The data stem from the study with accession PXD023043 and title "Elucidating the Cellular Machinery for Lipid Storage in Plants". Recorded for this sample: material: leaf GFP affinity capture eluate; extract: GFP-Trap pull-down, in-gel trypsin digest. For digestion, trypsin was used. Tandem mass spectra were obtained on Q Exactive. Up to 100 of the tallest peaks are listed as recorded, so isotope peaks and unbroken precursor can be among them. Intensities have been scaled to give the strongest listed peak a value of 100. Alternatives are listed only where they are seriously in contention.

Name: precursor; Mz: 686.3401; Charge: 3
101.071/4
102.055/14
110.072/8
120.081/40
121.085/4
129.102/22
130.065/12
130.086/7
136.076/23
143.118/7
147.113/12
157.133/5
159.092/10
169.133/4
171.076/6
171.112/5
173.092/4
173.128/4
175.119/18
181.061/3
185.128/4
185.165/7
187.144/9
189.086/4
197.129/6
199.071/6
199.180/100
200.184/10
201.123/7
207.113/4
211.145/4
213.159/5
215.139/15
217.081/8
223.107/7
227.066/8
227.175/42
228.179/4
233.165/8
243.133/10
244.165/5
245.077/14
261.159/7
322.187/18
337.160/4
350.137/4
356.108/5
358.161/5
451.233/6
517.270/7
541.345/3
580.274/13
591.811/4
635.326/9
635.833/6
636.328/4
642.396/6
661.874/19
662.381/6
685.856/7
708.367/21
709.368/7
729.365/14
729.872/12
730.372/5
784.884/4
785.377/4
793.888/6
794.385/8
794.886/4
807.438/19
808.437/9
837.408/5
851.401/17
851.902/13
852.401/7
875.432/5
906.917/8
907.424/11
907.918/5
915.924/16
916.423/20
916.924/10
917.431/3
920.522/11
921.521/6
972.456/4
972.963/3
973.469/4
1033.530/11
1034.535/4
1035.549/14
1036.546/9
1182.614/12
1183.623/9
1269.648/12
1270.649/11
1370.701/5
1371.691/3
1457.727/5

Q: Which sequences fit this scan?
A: LLEDESTSFDIVKEEFR
ID confidence: 0.99

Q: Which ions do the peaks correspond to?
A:
y1 +R: 175.119
y2 +F: 322.187
y3 +E: 451.233
y4 +E: 580.274
y5 +K: 708.367
y6 +V: 807.438
y7 +I: 920.522
y8 +D: 1035.549
y9 +F: 1182.614
y9 2+: 591.811
y10 +S: 1269.648
y10 2+: 635.326
y11 +T: 1370.701
y12 +S: 1457.727
y12 2+: 729.365
y13 2+ +E: 793.888
y14 2+ +D: 851.401
y15 2+ +E: 915.924
y16 2+ +L: 972.456
b2 +LL: 227.175
y13-H2O 2+: 784.884
y15-H2O 2+: 906.917
a2: 199.180
internal ST-H2O: 171.076
internal IV-CO: 185.165
internal ST: 189.086
internal ES-H2O: 199.071
internal IV: 213.159
internal LE-CO: 215.139
internal ES: 217.081
internal ED-H2O: 227.066
internal LE: 243.133
internal ED: 245.077
internal SFD: 350.137
internal LED: 358.161
imm E: 102.055
imm F: 120.081
imm F 13C: 121.085
a2 13C: 200.184
b2 13C: 228.179
y10 2+ 13C: 635.833
y5 13C: 709.368
y12 2+ 13C: 729.872
y12 2+ 13C2: 730.372
y13 2+ 13C: 794.385
y13 2+ 13C2: 794.886
y6 13C: 808.437
y14 2+ 13C: 851.902
y14 2+ 13C2: 852.401
y15-H2O 2+ 13C: 907.424
y15-H2O 2+ 13C2: 907.918
y15 2+ 13C: 916.423
y15 2+ 13C2: 916.924
y15 2+ 13C3: 917.431
y7 13C: 921.521
y16 2+ 13C: 972.963
y16 2+ 13C2: 973.469
y8 13C: 1036.546
y9 13C: 1183.623
y10 13C: 1270.649

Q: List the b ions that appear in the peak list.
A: b2.

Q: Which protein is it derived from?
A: Pentatricopeptide repeat-containing protein At5g46580, chloroplastic (LOC104234065, A0A1U7XHB9, Nicotiana sylvestris), residues 539 to 555 (shared; other genes: 1).

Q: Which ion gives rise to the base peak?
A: Peak at m/z 199.180, assigned a2: the first 2 residues (LL), charge 1+, minus CO.